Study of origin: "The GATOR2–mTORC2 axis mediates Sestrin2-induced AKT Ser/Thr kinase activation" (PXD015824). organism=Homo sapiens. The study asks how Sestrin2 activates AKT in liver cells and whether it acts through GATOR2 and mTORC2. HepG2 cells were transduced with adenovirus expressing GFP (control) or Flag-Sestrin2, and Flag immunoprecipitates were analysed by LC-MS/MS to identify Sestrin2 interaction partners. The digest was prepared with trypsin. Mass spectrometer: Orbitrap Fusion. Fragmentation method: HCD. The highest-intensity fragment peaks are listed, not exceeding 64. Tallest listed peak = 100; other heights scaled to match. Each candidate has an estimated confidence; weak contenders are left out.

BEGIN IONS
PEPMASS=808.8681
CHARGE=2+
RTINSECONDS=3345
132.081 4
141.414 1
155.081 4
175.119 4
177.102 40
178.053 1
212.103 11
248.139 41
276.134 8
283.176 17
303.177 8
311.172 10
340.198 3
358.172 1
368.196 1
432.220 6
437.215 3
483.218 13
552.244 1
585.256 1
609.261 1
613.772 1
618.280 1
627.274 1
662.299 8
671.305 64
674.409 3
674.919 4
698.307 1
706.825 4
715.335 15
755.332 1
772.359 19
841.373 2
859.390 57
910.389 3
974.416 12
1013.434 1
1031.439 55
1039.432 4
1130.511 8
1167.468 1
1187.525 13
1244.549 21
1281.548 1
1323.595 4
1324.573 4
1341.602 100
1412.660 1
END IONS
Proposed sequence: none found